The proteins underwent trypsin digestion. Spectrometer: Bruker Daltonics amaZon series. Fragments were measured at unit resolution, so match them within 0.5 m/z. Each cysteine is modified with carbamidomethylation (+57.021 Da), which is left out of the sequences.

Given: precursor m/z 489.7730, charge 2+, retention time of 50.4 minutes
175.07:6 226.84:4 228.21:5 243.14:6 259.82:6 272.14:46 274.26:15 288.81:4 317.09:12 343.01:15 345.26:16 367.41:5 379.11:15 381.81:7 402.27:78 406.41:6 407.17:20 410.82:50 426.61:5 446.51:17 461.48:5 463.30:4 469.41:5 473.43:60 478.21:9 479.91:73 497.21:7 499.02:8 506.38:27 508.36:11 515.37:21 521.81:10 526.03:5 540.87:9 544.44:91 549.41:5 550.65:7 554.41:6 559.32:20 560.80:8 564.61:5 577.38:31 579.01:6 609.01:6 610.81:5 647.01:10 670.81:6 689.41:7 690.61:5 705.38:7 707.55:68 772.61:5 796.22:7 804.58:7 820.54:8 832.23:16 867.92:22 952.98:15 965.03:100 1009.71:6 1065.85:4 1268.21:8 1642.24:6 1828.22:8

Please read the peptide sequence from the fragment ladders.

The precursor ion at m/z 489.7730 carries charge 2+, so its neutral mass is 977.531 Da.

In the y series, reading runs from the C-terminus and begins at water plus a proton (19.018):
y1 175.07: +156.05 = R
y2 274.26: +99.19 = V
y3 345.26: +71.00 = A
y4 402.27: +57.01 = G
y5 473.43: +71.16 = A
y6 544.44: +71.01 = A
y7 707.55: +163.11 = Y
y8 820.54: +112.99 = L/I
Last y -> MH+ (whole peptide): 158.00 = maybe A + S, or G + T; order not shown

Reading the b ions from the N-terminus, with a proton (1.007) as the start:
b? 272.14: +271.13 = maybe D + R; order not shown
b? 506.38: +234.24 = maybe A + Y, or F + S, or H + P, or M(+15.99) + S; order not shown
b? 577.38: +71.00 = A
b? 705.38: +128.00 = maybe K/Q, or A + G; order not shown
b? 804.58: +99.20 = V
Delta mass, final b ion to full peptide (MH+ minus water): 155.95 = R

From these steps alone: <gap 158.00>LYAAGAVR. Any L could be I.

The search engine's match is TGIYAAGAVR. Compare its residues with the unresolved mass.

158.00 Da is TG, whose residues add up to 158.069.
The whole peptide comes to 977.529 Da, against 977.531 measured.

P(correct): 99%
Peaks accounted for: 175.07 = y1, 272.14 = b3, 274.26 = y2, 345.26 = y3, 402.27 = y4, 407.17 = a4, 410.82 = y8++, 473.43 = y5, 506.38 = b5, 544.44 = y6, 549.41 = a6, 559.32 = b6-H2O, 577.38 = b6, 689.41 = y7-H2O, 705.38 = b8, 707.55 = y7, 804.58 = b9, 820.54 = y8